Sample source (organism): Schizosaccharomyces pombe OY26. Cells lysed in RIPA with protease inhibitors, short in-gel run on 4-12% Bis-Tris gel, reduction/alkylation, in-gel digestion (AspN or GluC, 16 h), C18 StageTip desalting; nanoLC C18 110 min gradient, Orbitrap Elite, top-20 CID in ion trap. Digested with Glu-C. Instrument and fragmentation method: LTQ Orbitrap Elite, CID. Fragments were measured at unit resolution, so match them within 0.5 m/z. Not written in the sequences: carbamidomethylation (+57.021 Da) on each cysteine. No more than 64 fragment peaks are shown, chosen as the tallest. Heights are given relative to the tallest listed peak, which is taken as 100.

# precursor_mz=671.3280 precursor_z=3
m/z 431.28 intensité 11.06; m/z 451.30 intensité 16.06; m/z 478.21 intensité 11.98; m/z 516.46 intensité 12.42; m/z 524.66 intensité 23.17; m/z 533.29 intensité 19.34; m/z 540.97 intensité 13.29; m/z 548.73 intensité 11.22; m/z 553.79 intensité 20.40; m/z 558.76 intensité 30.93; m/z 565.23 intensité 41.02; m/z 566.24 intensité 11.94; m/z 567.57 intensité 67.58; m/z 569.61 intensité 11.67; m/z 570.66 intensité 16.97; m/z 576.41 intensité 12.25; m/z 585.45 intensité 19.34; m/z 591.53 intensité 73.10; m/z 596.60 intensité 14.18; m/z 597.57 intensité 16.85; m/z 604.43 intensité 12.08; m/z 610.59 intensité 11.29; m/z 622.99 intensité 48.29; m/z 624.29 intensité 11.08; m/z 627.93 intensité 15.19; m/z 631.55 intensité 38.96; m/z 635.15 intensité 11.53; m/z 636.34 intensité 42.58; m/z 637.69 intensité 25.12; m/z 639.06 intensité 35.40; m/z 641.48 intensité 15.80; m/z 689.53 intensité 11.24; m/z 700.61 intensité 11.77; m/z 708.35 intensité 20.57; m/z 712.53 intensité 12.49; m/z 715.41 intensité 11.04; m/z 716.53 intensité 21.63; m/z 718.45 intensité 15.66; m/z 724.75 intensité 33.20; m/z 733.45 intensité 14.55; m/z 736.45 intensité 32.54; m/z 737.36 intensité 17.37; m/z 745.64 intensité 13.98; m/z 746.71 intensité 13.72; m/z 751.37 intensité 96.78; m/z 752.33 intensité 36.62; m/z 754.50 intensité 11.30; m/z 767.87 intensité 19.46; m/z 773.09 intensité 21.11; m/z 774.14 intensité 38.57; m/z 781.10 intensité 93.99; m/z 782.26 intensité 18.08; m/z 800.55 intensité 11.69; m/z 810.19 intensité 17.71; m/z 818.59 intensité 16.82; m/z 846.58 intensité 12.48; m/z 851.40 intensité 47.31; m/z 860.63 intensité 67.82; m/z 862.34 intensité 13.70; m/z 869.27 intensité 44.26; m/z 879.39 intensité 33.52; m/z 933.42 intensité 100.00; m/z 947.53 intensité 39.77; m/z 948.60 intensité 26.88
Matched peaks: 933.42 [b17 2+]; 751.37 [y7]; 567.57 [b10 2+]; 869.27 [b16 2+]; 636.34 [y6]; 565.23 [y5]; 947.53 [b9]; 631.55 [b11 2+]; 752.33 [y7 isotope]; 639.06 [y11 2+]; 879.39 [y8]; 724.75 [b13 2+]; 736.45 [b7]; 948.60 [b9 isotope]; 767.87 [b14 2+]; 533.29 [y9 2+]; 737.36 [b7 isotope]; 818.59 [b15 2+]; 451.30 [b4]; 718.45 [b7-H2O]; 478.21 [y4]; 566.24 [y5 isotope]
Candidates, best first:
1) SLIHPTSPNWQDASTTKE 99%
Formula: C87H134N24O31
Precursor error: -1.2 ppm
Matched intensity: 46%
Protein match: Xylulose kinase (xks1, Q9C0U6)
Protein positions: 116-133
Species: Schizosaccharomyces pombe
Neutral mass: 2010.962 Da
Order not shown by the fragments: S1-H4, P5-S7, P8-N9